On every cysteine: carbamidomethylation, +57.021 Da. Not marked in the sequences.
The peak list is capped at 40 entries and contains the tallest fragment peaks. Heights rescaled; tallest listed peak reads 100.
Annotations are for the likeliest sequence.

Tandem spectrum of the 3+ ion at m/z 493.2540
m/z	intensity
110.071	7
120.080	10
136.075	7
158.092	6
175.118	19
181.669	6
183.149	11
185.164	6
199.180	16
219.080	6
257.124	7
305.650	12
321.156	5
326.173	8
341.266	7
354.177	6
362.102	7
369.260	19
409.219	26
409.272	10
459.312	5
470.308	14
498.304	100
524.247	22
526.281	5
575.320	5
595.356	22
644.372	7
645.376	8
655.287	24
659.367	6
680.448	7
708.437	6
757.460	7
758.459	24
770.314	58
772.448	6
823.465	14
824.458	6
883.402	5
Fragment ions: 175.12 -> y1 +R | 409.22 -> y3 +AY | 524.25 -> y4 +D | 655.29 -> y5 +M | 770.31 -> y6 +D | 883.40 -> y7 +I | 369.26 -> b3 +RVI | 498.30 -> b4 +E | 595.36 -> b5 +P | 708.44 -> b6 +I | 823.47 -> b7 +D | 158.09 -> y1-NH3 | 321.16 -> y2-NH3 | 120.08 -> b2-NH3++ | 341.27 -> a3 | 470.31 -> a4 | 680.45 -> a6 | 326.17 -> PID internal | 362.10 -> DMD internal | 136.08 -> Y immonium
Hits:
1. RVIEPIDMDAYR 99%
Mods: none; Chemical formula: C64H104N18O20S; Calculated mass: 1476.7395 Da; Precursor mass error: +0.5 ppm; Cleavages seen: 8 of 11; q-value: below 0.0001; Protein's organism: Mycobacterium tuberculosis; Order not fixed by the main ion series: R1-I3, A10-Y11

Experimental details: Organism of origin: Mycobacterium tuberculosis H37Rv. Digestion enzyme: trypsin. MS/MS acquired on Orbitrap Eclipse.